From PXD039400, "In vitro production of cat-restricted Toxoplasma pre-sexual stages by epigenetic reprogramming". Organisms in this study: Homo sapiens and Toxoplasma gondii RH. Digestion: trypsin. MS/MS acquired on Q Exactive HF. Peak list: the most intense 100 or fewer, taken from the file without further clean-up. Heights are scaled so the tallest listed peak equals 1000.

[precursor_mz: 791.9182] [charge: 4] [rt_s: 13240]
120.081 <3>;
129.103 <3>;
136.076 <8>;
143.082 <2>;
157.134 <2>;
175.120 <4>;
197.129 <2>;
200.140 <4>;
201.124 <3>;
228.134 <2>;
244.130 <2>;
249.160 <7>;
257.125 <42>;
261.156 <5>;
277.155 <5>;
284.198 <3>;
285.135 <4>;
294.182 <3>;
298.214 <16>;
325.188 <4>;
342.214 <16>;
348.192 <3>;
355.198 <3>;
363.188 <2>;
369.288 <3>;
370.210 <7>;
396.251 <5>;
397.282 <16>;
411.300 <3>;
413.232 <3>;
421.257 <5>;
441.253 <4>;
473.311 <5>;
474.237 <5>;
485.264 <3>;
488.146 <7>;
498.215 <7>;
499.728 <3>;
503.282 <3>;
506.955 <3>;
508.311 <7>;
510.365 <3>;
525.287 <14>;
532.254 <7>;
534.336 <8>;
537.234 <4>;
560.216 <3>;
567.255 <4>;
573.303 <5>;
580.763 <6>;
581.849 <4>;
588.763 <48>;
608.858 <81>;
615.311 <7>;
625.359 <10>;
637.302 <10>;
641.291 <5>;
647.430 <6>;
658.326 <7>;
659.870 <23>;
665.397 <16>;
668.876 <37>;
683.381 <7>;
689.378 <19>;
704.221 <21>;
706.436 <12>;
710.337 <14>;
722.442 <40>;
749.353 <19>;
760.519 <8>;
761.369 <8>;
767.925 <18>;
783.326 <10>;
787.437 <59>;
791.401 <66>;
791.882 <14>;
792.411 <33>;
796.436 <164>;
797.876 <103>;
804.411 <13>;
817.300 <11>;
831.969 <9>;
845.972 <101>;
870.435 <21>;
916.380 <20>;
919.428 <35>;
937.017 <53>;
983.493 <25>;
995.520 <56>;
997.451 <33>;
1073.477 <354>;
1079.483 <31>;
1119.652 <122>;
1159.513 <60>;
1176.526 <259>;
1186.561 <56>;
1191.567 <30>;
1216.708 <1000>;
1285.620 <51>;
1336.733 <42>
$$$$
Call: HFKPVLPPVFSSPTGVVTVPC(cam)NDTDLVNK
Reliability: 0.90
Chemical formula: C144H226N36O42S
Calculated monoisotopic mass: 3163.6376 Da
Precursor mass error: +1.9 ppm
Intensity explained: 18%
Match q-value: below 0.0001
Precursor neutral mass: 3163.644 Da
Peak annotations:
796.436  b15²⁺
845.972  b16²⁺
787.437  b15-H2O²⁺
937.017  b18-H2O²⁺
1336.733  b12
722.442  b6
668.876  b12²⁺
659.870  b12-H2O²⁺
689.378  y6
767.925  b14²⁺
342.214  y3-H2O
804.411  y7
625.359  b11²⁺
508.311  b9²⁺
261.156  y2
473.311  y4
285.135  b2
581.849  b10²⁺
129.103  y1-H2O
413.232  b3
120.081  immonium F
244.130  y2-NH3